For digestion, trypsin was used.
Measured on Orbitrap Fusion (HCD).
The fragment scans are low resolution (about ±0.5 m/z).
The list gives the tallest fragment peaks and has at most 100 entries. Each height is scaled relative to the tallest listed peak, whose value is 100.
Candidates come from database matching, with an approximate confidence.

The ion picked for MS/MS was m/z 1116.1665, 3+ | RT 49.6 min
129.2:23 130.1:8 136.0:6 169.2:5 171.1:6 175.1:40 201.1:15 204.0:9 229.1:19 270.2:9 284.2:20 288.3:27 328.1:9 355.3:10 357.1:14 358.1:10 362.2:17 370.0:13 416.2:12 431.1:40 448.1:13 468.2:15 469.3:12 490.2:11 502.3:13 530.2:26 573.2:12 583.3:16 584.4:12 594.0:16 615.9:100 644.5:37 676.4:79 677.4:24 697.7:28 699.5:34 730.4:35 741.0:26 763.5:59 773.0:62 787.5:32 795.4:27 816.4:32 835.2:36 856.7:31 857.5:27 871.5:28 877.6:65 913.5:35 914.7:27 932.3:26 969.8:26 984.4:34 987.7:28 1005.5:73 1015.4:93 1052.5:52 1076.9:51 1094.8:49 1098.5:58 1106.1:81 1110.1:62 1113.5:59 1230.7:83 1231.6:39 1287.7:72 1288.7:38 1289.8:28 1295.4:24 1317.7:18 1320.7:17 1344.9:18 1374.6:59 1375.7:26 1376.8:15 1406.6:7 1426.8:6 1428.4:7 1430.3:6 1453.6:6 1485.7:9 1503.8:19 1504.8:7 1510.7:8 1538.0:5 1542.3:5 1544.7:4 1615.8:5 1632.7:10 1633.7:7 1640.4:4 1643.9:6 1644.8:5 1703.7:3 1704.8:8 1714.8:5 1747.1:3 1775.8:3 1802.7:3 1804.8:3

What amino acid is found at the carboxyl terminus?
Residue: arginine (R).

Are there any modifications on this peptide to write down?
Yes, oxidation on M14.

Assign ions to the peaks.
y1 at 175.1, y2 at 288.3, y3 at 416.2, y5 at 676.4, y6 at 763.5, y7 at 877.6, y8 at 1005.5, y11 at 1230.7, y11^2+ at 615.9, y12 at 1287.7, y12^2+ at 644.5, y13 at 1374.6, y14 at 1503.8, y15 at 1632.7, y16 at 1703.7, y17 at 1802.7, b2 at 229.1, b3 at 328.1, b9 at 1015.4, b13^2+ at 699.5, b14 at 1544.7, b14^2+ at 773.0, b15 at 1643.9, b16 at 1714.8, y2-H2O at 270.2, y14-H2O at 1485.7, b17-H2O^2+ at 913.5, b21-H2O^2+ at 1098.5, a2 at 201.1, precursor-H2O^3+ at 1110.1, immonium Y at 136.0, y5 13C at 677.4, y11 13C at 1231.6, y12 13C at 1288.7, y13 13C at 1375.7, y14 13C at 1504.8, y15 13C at 1633.7, b15 13C at 1644.8

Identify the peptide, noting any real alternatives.
* NNVGERDDDVPADM[+15.9949]VAEESGPGAQNSPYQLR: 0.99

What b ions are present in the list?
b2, b3, b9, b13, b14, b15 and b16.

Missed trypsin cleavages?
Yes; the enzyme missed 1, after R6.

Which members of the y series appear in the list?
y1, y2, y3, y5, y6, y7, y8, y11, y12, y13, y14, y15, y16 and y17.

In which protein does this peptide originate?
F-box only protein 11 (FBXO11, Q86XK2), residues 72 to 102.